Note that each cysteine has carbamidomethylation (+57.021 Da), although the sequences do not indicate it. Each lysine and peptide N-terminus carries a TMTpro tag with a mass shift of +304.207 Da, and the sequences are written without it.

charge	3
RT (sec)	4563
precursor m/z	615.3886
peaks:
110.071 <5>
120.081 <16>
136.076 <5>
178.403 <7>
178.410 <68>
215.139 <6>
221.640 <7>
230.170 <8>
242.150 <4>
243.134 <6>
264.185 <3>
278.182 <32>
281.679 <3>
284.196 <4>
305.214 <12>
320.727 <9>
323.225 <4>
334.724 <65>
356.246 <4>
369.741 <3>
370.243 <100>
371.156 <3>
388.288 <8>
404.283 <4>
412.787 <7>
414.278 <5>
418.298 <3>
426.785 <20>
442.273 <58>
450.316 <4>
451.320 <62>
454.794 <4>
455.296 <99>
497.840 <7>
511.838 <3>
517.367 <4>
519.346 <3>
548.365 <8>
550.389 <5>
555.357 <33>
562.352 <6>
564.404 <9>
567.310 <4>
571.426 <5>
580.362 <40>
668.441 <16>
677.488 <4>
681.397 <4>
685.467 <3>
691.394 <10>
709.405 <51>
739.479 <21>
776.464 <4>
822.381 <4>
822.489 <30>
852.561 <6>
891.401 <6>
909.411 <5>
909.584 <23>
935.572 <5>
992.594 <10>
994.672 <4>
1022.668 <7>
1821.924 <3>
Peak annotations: 451.320 -> y1 +K, 580.362 -> y2 +E, 709.405 -> y3 +E, 822.489 -> y4 +L, 935.572 -> y5 +L, 992.594 -> y6 +G, 442.273 -> b1 +H, 221.640 -> b1++, 555.357 -> b2 +I, 278.182 -> b2++, 668.441 -> b3 +L, 334.724 -> b3++, 739.479 -> b4 +A, 370.243 -> b4++, 852.561 -> b5 +L, 426.785 -> b5++, 909.584 -> b6 +G, 455.296 -> b6++, 1022.668 -> b7 +L, 511.838 -> b7++, 562.352 -> y2-H2O, 281.679 -> y2-H2O++, 691.394 -> y3-H2O, 414.278 -> a1, 994.672 -> a7, 215.139 -> internal LE-CO, 242.150 -> internal ALG, 243.134 -> internal LE, 284.196 -> internal LGL, 110.071 -> immonium H, 305.214 -> intact tag
Candidate peptides:
1. HILALGLLEEK (high, 99%)
Mods: only the fixed ones; Calculated mass: 1843.1428 Da; Mass error: +0.6 ppm; Share of listed intensity explained: 76%; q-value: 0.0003; Observed mass: 1843.144 Da; Residues the ladder does not order: none

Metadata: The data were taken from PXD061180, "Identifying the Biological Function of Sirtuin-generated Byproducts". The sample is from Homo sapiens. Sample details: strain: HCT116; material: cell lysate; extract: soluble fraction after 48-58 °C heat gradient; multiplexed treatments: water control, O-acetyl-ADP-ribose, ADP-ribose, nicotinamide, NAD, AMP (1 mM each). The digest was prepared with trypsin. Spectra were recorded on Orbitrap Fusion Lumos using HCD fragmentation.